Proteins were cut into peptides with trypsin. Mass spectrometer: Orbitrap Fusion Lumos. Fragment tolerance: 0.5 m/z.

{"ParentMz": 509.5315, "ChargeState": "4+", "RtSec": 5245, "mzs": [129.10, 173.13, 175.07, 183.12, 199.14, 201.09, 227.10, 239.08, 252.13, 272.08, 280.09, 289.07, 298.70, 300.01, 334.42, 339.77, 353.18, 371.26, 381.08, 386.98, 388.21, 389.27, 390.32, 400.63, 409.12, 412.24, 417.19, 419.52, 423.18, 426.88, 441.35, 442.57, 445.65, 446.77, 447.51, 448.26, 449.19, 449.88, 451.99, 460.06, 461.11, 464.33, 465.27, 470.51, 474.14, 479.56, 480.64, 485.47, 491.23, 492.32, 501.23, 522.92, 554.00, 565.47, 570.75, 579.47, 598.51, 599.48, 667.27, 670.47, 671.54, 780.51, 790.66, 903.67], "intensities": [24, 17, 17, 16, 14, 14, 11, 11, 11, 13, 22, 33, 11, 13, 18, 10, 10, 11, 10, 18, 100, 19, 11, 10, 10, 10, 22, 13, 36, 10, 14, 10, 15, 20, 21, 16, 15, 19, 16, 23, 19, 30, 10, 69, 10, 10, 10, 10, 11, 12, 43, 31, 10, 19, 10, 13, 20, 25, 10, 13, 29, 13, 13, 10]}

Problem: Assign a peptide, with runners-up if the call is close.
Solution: AAHTSKPTIHLLS(+79.97)PIVNR
Confidence in the match: high, 99%

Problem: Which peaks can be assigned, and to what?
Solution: 388.21 [y3], 501.23 [y4], 289.07 [y2], 522.92 [b10²⁺], 280.09 [b3], 389.27 [y3+i], 175.07 [y1], 579.47 [b11²⁺], 780.51 [y7-H3PO4], 670.47 [b13-H3PO4²⁺], 272.08 [y2-NH3], 298.70 [b6²⁺], 252.13 [a3], 353.18 [a4], 667.27 [y6-H3PO4], 381.08 [b4]

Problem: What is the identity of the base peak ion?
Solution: The identity of the m/z 388.21 peak is y3: the last 3 residues (VNR), charge 1+.

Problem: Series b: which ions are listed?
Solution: b3, b4, b6, b10 and b11.